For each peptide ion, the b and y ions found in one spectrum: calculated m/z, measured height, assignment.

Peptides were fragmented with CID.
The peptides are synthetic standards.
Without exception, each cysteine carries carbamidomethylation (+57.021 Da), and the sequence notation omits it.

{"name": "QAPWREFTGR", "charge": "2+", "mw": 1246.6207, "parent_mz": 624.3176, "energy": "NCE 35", "mzs": [175.12, 200.10, 232.14, 297.16, 320.17, 333.19, 383.20, 384.69, 458.23, 476.24, 480.26, 483.24, 508.75, 524.77, 537.26, 609.30, 639.34, 765.40, 768.38, 915.45, 951.48, 1016.49, 1048.53, 1073.52, 1119.57], "intensities": [2, 5, 7, 5, 2, 14, 8, 2, 11, 8, 69, 4, 10, 56, 13, 100, 8, 11, 39, 9, 4, 5, 13, 34, 18], "label": ["y(1)", "b(2)", "y(2)", "b(3)", "b(5)(2+)", "y(3)", "y(6)(2+)", "b(6)(2+)", "b(7)(2+)", "y(7)(2+)", "y(4)", "b(4)", "b(8)(2+)", "y(8)(2+)", "b(9)(2+)", "y(5)", "b(5)", "y(6)", "b(6)", "b(7)", "y(7)", "b(8)", "y(8)", "b(9)", "y(9)"]}

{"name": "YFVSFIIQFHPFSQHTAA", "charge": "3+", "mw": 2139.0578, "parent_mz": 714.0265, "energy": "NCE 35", "mzs": [262.14, 264.13, 311.14, 381.18, 399.20, 410.21, 429.71, 497.24, 498.24, 527.26, 571.77, 614.29, 635.80, 641.83, 644.31, 690.36, 692.34, 748.89, 757.39, 761.36, 807.41, 858.41, 870.48, 871.44, 915.47, 939.97, 990.49, 995.47, 998.53, 1142.54, 1145.60, 1270.60, 1282.66], "intensities": [1, 1, 15, 1, 1, 5, 1, 3, 3, 2, 8, 1, 10, 2, 4, 1, 23, 28, 4, 1, 1, 4, 3, 3, 100, 3, 1, 1, 2, 1, 1, 1, 1], "label": ["y(3)", "y(5)(2+)", "b(2)", "y(7)(2+)", "y(4)", "b(3)", "y(8)(2+)", "b(4)", "y(9)(2+)", "y(5)", "y(10)(2+)", "y(6)", "y(11)(2+)", "b(10)(2+)", "b(5)", "b(11)(2+)", "y(12)(2+)", "y(13)(2+)", "b(6)", "y(7)", "b(13)(2+)", "y(8)", "b(7)", "b(14)(2+)", "y(16)(2+)", "b(15)(2+)", "b(16)(2+)", "y(9)", "b(8)", "y(10)", "b(9)", "y(11)", "b(10)"]}

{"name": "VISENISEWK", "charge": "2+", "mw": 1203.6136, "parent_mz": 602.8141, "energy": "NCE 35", "mzs": [213.16, 300.19, 333.19, 388.70, 429.23, 453.22, 462.23, 496.74, 543.28, 549.27, 553.28, 656.36, 662.35, 743.39, 776.39, 872.44, 905.44, 992.47, 1058.52, 1105.55], "intensities": [14, 2, 15, 1, 2, 1, 8, 7, 4, 19, 5, 9, 5, 3, 8, 8, 6, 100, 5, 1], "label": ["b(2)", "b(3)", "y(2)", "y(6)(2+)", "b(4)", "y(7)(2+)", "y(3)", "y(8)(2+)", "b(5)", "y(4)", "y(9)(2+)", "b(6)", "y(5)", "b(7)", "y(6)", "b(8)", "y(7)", "y(8)", "b(9)", "y(9)"]}

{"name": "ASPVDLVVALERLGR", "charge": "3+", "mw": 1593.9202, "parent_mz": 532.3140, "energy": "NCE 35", "mzs": [159.08, 175.12, 251.17, 256.13, 315.69, 345.22, 355.20, 372.23, 407.75, 457.28, 470.22, 501.33, 506.82, 563.36, 583.31, 620.87, 625.86, 670.41, 682.38, 682.40, 710.91, 718.93, 762.45, 781.45, 852.48, 913.56, 965.57, 1094.61], "intensities": [2, 1, 1, 1, 1, 1, 1, 1, 1, 1, 1, 1, 2, 1, 1, 5, 1, 7, 1, 1, 1, 100, 1, 1, 1, 1, 1, 1], "label": ["b(2)", "y(1)", "y(4)(2+)", "b(3)", "y(5)(2+)", "y(3)", "b(4)", "y(6)(2+)", "y(7)(2+)", "y(8)(2+)", "b(5)", "y(4)", "y(9)(2+)", "y(10)(2+)", "b(6)", "y(11)(2+)", "b(12)(2+)", "y(12)(2+)", "b(7)", "b(13)(2+)", "b(14)(2+)", "y(13)(2+)", "y(14)(2+)", "b(8)", "b(9)", "y(8)", "b(10)", "b(11)"]}

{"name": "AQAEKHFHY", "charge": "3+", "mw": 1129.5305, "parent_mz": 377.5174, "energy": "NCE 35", "mzs": [136.07, 182.08, 200.10, 264.64, 271.14, 302.14, 319.14, 333.17, 366.18, 400.18, 406.71, 430.71, 466.21, 466.22, 475.24, 528.28, 530.25, 603.27, 665.34, 731.36, 860.40], "intensities": [3, 5, 10, 1, 1, 7, 1, 1, 73, 2, 1, 3, 100, 100, 9, 1, 9, 3, 1, 1, 1], "label": ["imm(Y)", "y(1)", "b(2)", "b(5)(2+)", "b(3)", "y(4)(2+)", "y(2)", "b(6)(2+)", "y(5)(2+)", "b(4)", "b(7)(2+)", "y(6)(2+)", "y(3)", "y(7)(2+)", "b(8)(2+)", "b(5)", "y(8)(2+)", "y(4)", "b(6)", "y(5)", "y(6)"]}

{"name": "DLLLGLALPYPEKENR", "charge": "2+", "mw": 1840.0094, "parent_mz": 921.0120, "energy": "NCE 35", "mzs": [289.16, 342.20, 418.20, 455.29, 512.31, 516.76, 546.30, 573.30, 608.82, 625.39, 665.36, 675.34, 693.87, 696.43, 712.41, 750.41, 772.39, 776.93, 806.96, 809.51, 833.96, 906.57, 935.46, 1032.51, 1069.63, 1145.59, 1166.68, 1216.63, 1295.72, 1329.72, 1386.74, 1423.82, 1499.82, 1552.86, 1612.91, 1666.91], "intensities": [1, 3, 1, 1, 4, 2, 4, 1, 1, 5, 2, 1, 4, 21, 1, 4, 11, 1, 2, 9, 1, 1, 3, 100, 1, 26, 1, 20, 1, 3, 10, 1, 2, 3, 1, 1], "label": ["y(2)", "b(3)", "y(3)", "b(4)", "b(5)", "y(8)(2+)", "y(4)", "y(9)(2+)", "y(10)(2+)", "b(6)", "y(11)(2+)", "y(5)", "y(12)(2+)", "b(7)", "b(13)(2+)", "y(13)(2+)", "y(6)", "b(14)(2+)", "y(14)(2+)", "b(8)", "b(15)(2+)", "b(9)", "y(7)", "y(8)", "b(10)", "y(9)", "b(11)", "y(10)", "b(12)", "y(11)", "y(12)", "b(13)", "y(13)", "b(14)", "y(14)", "b(15)"]}

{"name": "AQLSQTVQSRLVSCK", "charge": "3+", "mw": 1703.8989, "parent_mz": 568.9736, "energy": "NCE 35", "mzs": [200.10, 247.13, 303.67, 307.14, 313.19, 381.72, 394.18, 400.22, 425.23, 489.26, 493.24, 528.28, 538.80, 550.30, 589.32, 606.33, 629.33, 653.35, 656.37, 696.87, 728.39, 753.41, 817.44, 849.46, 856.45, 943.48, 977.52, 1099.59, 1398.77], "intensities": [10, 1, 1, 1, 5, 1, 1, 1, 1, 2, 1, 1, 3, 1, 4, 1, 1, 4, 1, 43, 1, 100, 1, 1, 1, 1, 1, 1, 1], "label": ["b(2)", "y(4)(2+)", "y(5)(2+)", "y(2)", "b(3)", "y(6)(2+)", "y(3)", "b(4)", "y(7)(2+)", "y(8)(2+)", "y(4)", "b(5)", "y(9)(2+)", "b(10)(2+)", "y(10)(2+)", "y(5)", "b(6)", "y(11)(2+)", "b(12)(2+)", "y(12)(2+)", "b(7)", "y(13)(2+)", "y(14)(2+)", "y(7)", "b(8)", "b(9)", "y(8)", "b(10)", "b(13)"]}

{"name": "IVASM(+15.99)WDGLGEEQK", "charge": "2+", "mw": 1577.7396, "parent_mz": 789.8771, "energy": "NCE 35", "mzs": [275.17, 284.20, 371.23, 404.21, 438.21, 518.26, 531.25, 533.26, 590.28, 604.77, 648.28, 683.80, 703.36, 704.34, 733.34, 760.38, 819.37, 875.41, 876.39, 989.48, 1046.50, 1061.49, 1175.54, 1208.53, 1295.56, 1304.58, 1366.59, 1432.64, 1465.66], "intensities": [6, 6, 4, 12, 1, 13, 1, 17, 97, 15, 27, 100, 13, 19, 17, 80, 34, 56, 25, 40, 10, 85, 20, 22, 45, 12, 56, 14, 1], "label": ["y(2)", "b(3)", "b(4)", "y(3)", "y(8)(2+)", "b(5)", "y(9)(2+)", "y(4)", "y(5)", "y(10)(2+)", "y(11)(2+)", "y(12)(2+)", "y(6)", "b(6)", "y(13)(2+)", "y(7)", "b(7)", "y(8)", "b(8)", "b(9)", "b(10)", "y(9)", "b(11)", "y(10)", "y(11)", "b(12)", "y(12)", "b(13)", "y(13)"]}

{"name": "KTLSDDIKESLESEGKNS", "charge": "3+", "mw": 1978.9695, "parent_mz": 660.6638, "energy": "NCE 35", "mzs": [203.11, 220.09, 230.15, 273.15, 311.15, 343.23, 348.19, 387.21, 405.21, 430.27, 432.21, 451.25, 515.77, 534.25, 540.25, 545.29, 559.29, 604.29, 615.83, 621.28, 680.35, 718.35, 723.87, 750.33, 773.40, 788.39, 816.90, 819.38, 863.41, 875.92, 880.95, 901.50, 926.44, 937.97, 950.44, 1030.54, 1079.49, 1117.57, 1207.58, 1230.66, 1320.66, 1359.70, 1435.69, 1446.73, 1575.77, 1632.80, 1637.75], "intensities": [3, 3, 1, 1, 2, 10, 2, 3, 10, 2, 3, 2, 6, 11, 4, 11, 11, 23, 13, 25, 8, 12, 9, 17, 22, 16, 8, 15, 8, 21, 46, 5, 100, 14, 10, 2, 11, 3, 2, 1, 1, 1, 1, 1, 1, 1, 1], "label": ["y(4)(2+)", "y(2)", "b(2)", "b(5)(2+)", "y(6)(2+)", "b(3)", "y(3)", "b(7)(2+)", "y(4)", "b(4)", "y(8)(2+)", "b(8)(2+)", "b(9)(2+)", "y(5)", "y(10)(2+)", "b(5)", "b(10)(2+)", "y(11)(2+)", "b(11)(2+)", "y(6)", "b(12)(2+)", "y(13)(2+)", "b(13)(2+)", "y(7)", "b(7)", "b(14)(2+)", "b(15)(2+)", "y(15)(2+)", "y(8)", "y(16)(2+)", "b(16)(2+)", "b(8)", "y(17)(2+)", "b(17)(2+)", "y(9)", "b(9)", "y(10)", "b(10)", "y(11)", "b(11)", "y(12)", "b(12)", "y(13)", "b(13)", "b(14)", "b(15)", "y(15)"]}

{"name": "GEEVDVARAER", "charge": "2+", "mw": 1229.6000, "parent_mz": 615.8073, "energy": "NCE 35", "mzs": [175.12, 187.07, 304.16, 316.11, 351.21, 375.20, 408.72, 415.18, 458.25, 464.23, 522.78, 530.21, 531.30, 587.30, 602.34, 629.28, 700.31, 701.41, 816.43, 856.42, 915.50, 927.45, 1044.54, 1056.50], "intensities": [9, 5, 2, 11, 100, 9, 6, 10, 37, 2, 62, 7, 5, 12, 4, 3, 2, 8, 5, 8, 2, 5, 1, 66], "label": ["y(1)", "b(2)", "y(2)", "b(3)", "y(6)(2+)", "y(3)", "y(7)(2+)", "b(4)", "y(8)(2+)", "b(9)(2+)", "y(9)(2+)", "b(5)", "y(4)", "y(10)(2+)", "y(5)", "b(6)", "b(7)", "y(6)", "y(7)", "b(8)", "y(8)", "b(9)", "y(9)", "b(10)"]}